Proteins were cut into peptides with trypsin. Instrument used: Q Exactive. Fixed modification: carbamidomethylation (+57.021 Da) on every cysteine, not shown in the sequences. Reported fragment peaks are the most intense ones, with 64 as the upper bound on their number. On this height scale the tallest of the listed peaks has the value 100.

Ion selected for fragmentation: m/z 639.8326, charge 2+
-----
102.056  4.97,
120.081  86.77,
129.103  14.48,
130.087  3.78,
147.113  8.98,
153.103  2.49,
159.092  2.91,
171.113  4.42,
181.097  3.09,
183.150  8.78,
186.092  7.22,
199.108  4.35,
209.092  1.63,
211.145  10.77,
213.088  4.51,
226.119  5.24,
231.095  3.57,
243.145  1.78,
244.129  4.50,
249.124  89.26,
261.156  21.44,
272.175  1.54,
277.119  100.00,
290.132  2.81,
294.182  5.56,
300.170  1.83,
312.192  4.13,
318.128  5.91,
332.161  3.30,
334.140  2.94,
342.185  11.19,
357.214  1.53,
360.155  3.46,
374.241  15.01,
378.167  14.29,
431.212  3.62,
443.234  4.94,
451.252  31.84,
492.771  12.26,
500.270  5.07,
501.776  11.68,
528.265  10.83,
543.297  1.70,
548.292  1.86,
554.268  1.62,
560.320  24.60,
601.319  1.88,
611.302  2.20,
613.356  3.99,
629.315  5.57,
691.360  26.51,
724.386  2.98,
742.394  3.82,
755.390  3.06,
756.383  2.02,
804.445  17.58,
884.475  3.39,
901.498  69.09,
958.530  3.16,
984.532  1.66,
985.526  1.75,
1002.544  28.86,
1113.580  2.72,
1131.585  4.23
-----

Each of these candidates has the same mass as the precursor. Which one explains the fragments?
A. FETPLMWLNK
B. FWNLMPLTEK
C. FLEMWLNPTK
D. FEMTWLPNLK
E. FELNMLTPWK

Answer: A (FETPLMWLNK). Count of matched b and y ions: 13 for A, 3 for B, 3 for C, 6 for D and 5 for E.

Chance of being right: 99%
Annotated peaks:
  102.056 Imm-E
  120.081 Imm-F
  129.103 y1-18
  130.087 y1-17
  147.113 y1
  159.092 Imm-W
  171.113 int(TP-28)
  181.097 int(TP-18)
  183.150 int(PL-28)
  199.108 int(TP)
  211.145 int(PL)
  213.088 int(ET-18)
  231.095 int(ET)
  243.145 y2-18
  244.129 y2-17
  249.124 a2
  261.156 y2
  272.175 int(WL-28)
  277.119 b2
  290.132 int(MW-28)
  294.182 int(TPL-18)
  300.170 int(WL)
  312.192 int(TPL)
  318.128 int(MW)
  342.185 int(PLM)
  357.214 y3-17
  360.155 b3-18
  374.241 y3
  378.167 b3
  431.212 int(LMW)
  443.234 int(TPLM)
  451.252 y7^2+
  492.771 y8-18^2+
  501.776 y8^2+
  528.265 int(PLMW)
  543.297 y4-17
  560.320 y4
  691.360 y5
  755.390 int(PLMWLN)
  756.383 int(PLMWLN) iso1
  804.445 y6
  884.475 y7-17
  901.498 y7
  984.532 y8-18
  985.526 y8-17
  1002.544 y8
  1113.580 y9-18
  1131.585 y9